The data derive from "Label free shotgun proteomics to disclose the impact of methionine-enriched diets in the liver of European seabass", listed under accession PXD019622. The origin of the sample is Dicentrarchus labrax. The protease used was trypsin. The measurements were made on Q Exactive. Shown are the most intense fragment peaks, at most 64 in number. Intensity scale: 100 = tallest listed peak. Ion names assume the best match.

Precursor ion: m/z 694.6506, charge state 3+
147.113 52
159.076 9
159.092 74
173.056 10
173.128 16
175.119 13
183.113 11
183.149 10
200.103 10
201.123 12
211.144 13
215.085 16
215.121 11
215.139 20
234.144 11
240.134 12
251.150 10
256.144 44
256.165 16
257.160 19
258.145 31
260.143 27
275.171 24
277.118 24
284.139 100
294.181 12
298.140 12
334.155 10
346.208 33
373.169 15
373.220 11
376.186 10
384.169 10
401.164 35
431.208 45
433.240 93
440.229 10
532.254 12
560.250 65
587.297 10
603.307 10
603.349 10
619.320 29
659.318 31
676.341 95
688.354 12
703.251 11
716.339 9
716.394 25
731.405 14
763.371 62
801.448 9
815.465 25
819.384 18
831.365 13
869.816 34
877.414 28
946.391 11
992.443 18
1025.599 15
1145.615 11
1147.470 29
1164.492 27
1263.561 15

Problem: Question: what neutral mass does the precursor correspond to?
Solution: The calculation (m/z − 1.00728) × 3 returns 2080.930 Da.

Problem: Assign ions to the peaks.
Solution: y1 +K (147.113) | y2 +Q (275.171) | y3 +A (346.208) | y4 +S (433.240) | y5 +W (619.320) | y6 +G (676.341) | y7 +S (763.371) | y8 +N (877.414) | y9 +D (992.443) | y11 +GD (1164.492) | y12 +V (1263.561) | b2 +MK (260.143) | b6 (819.384) | y2-H2O (257.160) | y2-NH3 (258.145) | y6-NH3 (659.318) | y11-NH3 (1147.470) | SA internal (159.076) | GD internal (173.056) | AQ internal (200.103) | PW-CO internal (256.144) | FE internal (277.118) | PW internal (284.139) | WF internal (334.155) | FEV internal (376.186) | EVGD internal (401.164) | PWF internal (431.208) | PWFE internal (560.250) | PWFEVG internal (716.339) | imm W (159.092)

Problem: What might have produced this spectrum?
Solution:
* MKPWFEVGDDNSGWSAQK (99%)